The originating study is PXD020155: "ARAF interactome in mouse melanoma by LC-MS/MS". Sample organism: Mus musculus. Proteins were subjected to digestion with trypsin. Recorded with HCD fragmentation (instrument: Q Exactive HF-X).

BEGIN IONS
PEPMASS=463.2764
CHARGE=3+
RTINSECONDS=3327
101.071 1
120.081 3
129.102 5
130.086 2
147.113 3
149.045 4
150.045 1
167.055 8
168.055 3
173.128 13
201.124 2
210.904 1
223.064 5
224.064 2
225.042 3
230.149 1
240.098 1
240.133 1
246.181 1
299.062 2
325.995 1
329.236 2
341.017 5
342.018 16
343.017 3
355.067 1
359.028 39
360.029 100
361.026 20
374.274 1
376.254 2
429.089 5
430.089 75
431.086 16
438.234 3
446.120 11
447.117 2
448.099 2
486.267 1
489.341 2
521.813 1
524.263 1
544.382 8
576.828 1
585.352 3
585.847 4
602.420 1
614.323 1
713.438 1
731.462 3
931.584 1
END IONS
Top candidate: SLQQTVELLTKK 0.90
PTMs: none | Molecular formula: C61H110N16O20 | Precursor error: -0.6 ppm | Backbone bonds with an ion: 7 of 11 | Precursor neutral mass: 1386.807 Da | Residues whose order the peaks leave open: S1-L2, T5-V6, T10-K11
Assigned peaks:
mz,ion
147.11,y(1)
376.25,y(3)
489.34,y(4)
602.42,y(5)
731.46,y(6)
931.58,y(8)
201.12,b(2)
129.10,y(1)-H2O
130.09,y(1)-NH3
521.81,y(9)-NH3^2
585.35,y(10)-H2O^2
585.85,y(10)-NH3^2
173.13,a(2)
101.07,imm Q